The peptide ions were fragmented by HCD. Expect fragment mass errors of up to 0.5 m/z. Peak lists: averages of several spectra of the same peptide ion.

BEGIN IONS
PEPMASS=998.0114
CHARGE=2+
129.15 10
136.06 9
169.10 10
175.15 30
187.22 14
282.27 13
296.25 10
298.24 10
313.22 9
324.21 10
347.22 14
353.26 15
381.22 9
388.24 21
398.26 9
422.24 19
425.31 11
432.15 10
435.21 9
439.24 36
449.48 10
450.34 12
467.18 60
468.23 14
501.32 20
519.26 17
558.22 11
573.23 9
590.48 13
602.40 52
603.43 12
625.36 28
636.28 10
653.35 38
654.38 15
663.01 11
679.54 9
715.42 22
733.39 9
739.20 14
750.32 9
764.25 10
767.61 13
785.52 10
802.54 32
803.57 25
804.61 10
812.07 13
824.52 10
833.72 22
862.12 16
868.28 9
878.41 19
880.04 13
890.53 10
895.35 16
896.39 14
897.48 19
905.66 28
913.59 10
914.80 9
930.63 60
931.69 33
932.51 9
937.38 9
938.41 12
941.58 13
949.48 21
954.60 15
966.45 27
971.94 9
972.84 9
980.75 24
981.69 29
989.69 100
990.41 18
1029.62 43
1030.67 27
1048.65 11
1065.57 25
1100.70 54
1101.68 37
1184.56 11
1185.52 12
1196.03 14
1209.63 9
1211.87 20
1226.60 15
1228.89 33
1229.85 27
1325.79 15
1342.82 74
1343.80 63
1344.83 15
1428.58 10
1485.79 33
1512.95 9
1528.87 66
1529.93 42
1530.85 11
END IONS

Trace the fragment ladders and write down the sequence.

The uncharged mass of the precursor at m/z 998.0114 (2+) is 1994.008 Da.

y ions in order from the C-terminus, measured from water plus a proton (19.018):
y1 175.15: +156.13 = R
y3 388.24: +213.09 = tentatively G + R, or N + V, order unknown
y4 501.32: +113.08 = L/I
y5 602.40: +101.08 = T
y6 715.42: +113.02 = L/I
y7 802.54: +87.12 = S
y8 930.63: +128.09 = K/Q
y9 1029.62: +98.99 = V
y10 1100.70: +71.08 = A
y11 1228.89: +128.19 = K/Q
y12 1342.82: +113.93 = N
y13 1528.87: +186.05 = W
MH+ minus the last y ion: 466.15 = an open gap

b series read N-terminus first; origin at a proton (1.007):
b ion 467.18: +466.17 = an open gap
b ion 653.35: +186.17 = W
b ion 895.35: +242.00 = tentatively E + L/I, or K/Q + N, order unknown
b ion 966.45: +71.10 = A
b ion 1065.57: +99.12 = V

These singly charged ions give only part of the sequence: (466.17 Da)WN(K/Q)AV(K/Q)SLTL(213.09 Da)R. I and L are not distinguished.

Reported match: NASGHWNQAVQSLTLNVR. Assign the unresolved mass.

466.17 = NASGH (calculated 466.192)
213.09 = NV (calculated 213.111)
The peptide's calculated mass is 1994.008 Da.

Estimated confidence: confident, 99%
Marked peaks: 169.10 is b(2)-NH3 | 175.15 is y(1) | 313.22 is b(4)-NH3 | 388.24 is y(3) | 439.24 is a(5) | 467.18 is b(5) | 468.23 is b(5) iso1 | 501.32 is y(4) | 602.40 is y(5) | 603.43 is y(5) iso1 | 625.36 is a(6) | 636.28 is b(6)-NH3 | 653.35 is b(6) | 654.38 is b(6) iso1 | 715.42 is y(6) | 750.32 is b(7)-NH3 | 785.52 is y(7)-NH3 | 802.54 is y(7) | 833.72 is y(14)^2 | 862.12 is y(15)^2 | 878.41 is b(8)-NH3 | 895.35 is b(8) | 905.66 is y(16)^2 | 913.59 is y(8)-NH3 | 930.63 is y(8) | 931.69 is y(8) iso1 | 949.48 is b(9)-NH3 | 966.45 is b(9) | 1029.62 is y(9) | 1030.67 is y(9) iso1 | 1065.57 is b(10) | 1100.70 is y(10) | 1101.68 is y(10) iso1 | 1228.89 is y(11) | 1229.85 is y(11) iso1 | 1325.79 is y(12)-NH3 | 1342.82 is y(12) | 1343.80 is y(12) iso1 | 1528.87 is y(13) | 1529.93 is y(13) iso1